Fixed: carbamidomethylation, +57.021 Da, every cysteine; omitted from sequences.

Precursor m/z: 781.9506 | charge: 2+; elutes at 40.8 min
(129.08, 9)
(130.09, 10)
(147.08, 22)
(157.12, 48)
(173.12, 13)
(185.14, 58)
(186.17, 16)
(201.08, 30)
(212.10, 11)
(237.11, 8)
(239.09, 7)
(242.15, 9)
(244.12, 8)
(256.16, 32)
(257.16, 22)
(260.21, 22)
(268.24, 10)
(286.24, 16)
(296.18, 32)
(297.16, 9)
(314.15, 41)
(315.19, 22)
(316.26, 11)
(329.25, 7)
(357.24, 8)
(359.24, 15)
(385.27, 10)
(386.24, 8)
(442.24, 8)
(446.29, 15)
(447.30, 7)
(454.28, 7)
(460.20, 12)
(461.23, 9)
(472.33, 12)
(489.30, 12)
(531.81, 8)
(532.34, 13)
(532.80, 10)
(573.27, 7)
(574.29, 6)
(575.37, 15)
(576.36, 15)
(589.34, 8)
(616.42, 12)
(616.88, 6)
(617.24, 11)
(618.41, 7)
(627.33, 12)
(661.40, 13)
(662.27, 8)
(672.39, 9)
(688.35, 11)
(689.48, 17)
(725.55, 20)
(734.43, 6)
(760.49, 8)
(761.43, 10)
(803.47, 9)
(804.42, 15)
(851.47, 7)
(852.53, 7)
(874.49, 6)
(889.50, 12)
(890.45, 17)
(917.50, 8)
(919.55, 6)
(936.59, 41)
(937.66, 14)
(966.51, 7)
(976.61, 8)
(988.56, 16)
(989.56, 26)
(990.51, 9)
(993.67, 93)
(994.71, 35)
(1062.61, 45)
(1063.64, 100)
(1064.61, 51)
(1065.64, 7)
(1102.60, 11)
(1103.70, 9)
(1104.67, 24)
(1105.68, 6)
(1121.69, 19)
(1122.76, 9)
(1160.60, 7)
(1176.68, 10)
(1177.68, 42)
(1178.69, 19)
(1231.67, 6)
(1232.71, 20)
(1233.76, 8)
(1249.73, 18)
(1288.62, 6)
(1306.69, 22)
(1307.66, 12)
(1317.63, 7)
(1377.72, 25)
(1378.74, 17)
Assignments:
| m/z | ion |
|---|---|
| 147.08 | y1 +K |
| 260.21 | y2 +L |
| 359.24 | y3 +V |
| 472.33 | y4 +L |
| 725.55 | y7 +GPV |
| 936.59 | y9 +PN |
| 993.67 | y10 +G |
| 1121.69 | y11 +Q |
| 1249.73 | y12 +Q |
| 201.08 | b2 +[+42.0106]-AS |
| 314.15 | b3 +I |
| 442.24 | b4 +Q |
| 627.33 | b6 +QG |
| 129.08 | y1-H2O |
| 130.09 | y1-NH3 |
| 242.15 | y2-H2O |
| 454.28 | y4-H2O |
| 919.55 | y9-NH3 |
| 976.61 | y10-NH3 |
| 1104.67 | y11-NH3 |
| 1231.67 | y12-H2O |
| 1232.71 | y12-NH3 |
| 296.18 | b3-H2O |
| 173.12 | a2 |
| 286.24 | a3 |
| 1176.68 | a12 |
| 937.66 | y9 isotope |
| 994.71 | y10 isotope |
| 1105.68 | y11-NH3 isotope |
| 1122.76 | y11 isotope |
| 1233.76 | y12-NH3 isotope |
Leading candidate: [+42.0106]-ASIQQGPNGPVLVLK (secure)
Mods: acetylation on the N-terminus
Formula: C70H119N19O21
Calculated mass: 1561.8828 Da
Mass error: +2.5 ppm
Intensity explained: 36%
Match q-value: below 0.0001
From protein: Thermosome (Nmar_1577, A9A5Z5)
Organism: Nitrosopumilus maritimus
Stretches of unproven order: A1-S2, P7-N8, G9-V11

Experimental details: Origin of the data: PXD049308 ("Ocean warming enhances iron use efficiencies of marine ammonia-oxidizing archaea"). The sample was sourced from Nitrosopumilus maritimus SCM1. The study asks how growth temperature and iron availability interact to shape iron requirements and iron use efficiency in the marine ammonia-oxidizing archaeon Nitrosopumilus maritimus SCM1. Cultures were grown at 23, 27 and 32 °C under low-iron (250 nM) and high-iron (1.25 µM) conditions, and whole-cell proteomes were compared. The sample: strain: SCM1; material: whole cells; medium: trace metal clean medium with 1 mM ammonia. Proteolysis was carried out with trypsin. The experiment used Orbitrap Fusion as its mass spectrometer. The fragment scans are low resolution (about ±0.5 m/z).